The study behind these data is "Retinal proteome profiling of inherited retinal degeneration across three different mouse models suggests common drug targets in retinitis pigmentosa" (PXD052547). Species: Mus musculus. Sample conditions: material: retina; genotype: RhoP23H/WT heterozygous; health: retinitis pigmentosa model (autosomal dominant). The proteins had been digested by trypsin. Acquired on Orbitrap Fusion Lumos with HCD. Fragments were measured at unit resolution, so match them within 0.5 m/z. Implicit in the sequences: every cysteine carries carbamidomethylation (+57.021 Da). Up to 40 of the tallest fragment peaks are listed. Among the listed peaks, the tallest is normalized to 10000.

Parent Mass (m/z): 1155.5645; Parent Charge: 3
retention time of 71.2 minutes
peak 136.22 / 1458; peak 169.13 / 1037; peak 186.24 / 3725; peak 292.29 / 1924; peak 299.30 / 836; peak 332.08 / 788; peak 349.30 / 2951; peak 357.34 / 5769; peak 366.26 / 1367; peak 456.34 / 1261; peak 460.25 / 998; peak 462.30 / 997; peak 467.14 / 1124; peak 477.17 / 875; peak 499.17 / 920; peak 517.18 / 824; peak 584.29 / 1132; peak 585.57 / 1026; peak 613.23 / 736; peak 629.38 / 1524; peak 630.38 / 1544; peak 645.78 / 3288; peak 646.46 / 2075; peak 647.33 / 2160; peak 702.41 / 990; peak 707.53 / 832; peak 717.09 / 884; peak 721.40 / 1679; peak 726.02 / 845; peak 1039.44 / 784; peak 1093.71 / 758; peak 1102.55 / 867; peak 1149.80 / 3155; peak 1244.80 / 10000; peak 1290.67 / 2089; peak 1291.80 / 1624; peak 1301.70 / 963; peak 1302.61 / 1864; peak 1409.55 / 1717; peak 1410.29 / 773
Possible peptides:
- GQYQGLSQDPNSLSN(+0.98)LDQDLPNNMIHQVPIK	30%
- GQYQGLSQDPN(+0.98)SLSNLDQDLPNNMIHQVPIK	20%
- GQYQGLSQDPNSLSNLDQ(+0.98)DLPNNMIHQVPIK	20%
- GQYQGLSQDPNSLSNLDQDLPN(+0.98)NMIHQVPIK	5%
- something unlisted	25%
Same sequence; the site is what is uncertain.
Fragment annotation (best match): 136.22 -> imm Y, 169.13 -> b2-NH3, 186.24 -> b2, 332.08 -> b3-NH3, 349.30 -> b3, 357.34 -> y3, 456.34 -> y4, 460.25 -> b4-NH3, 477.17 -> b4, 517.18 -> b5-NH3, 584.29 -> y5, 629.38 -> b6-H2O, 630.38 -> b6-NH3, 645.78 -> y11^2, 647.33 -> b6, 702.41 -> y12^2, 721.40 -> y6, 1149.80 -> prec-H2O^3, 1244.80 -> y22^2, 1290.67 -> y11, 1291.80 -> y11 iso1, 1302.61 -> y23^2, 1409.55 -> y25^2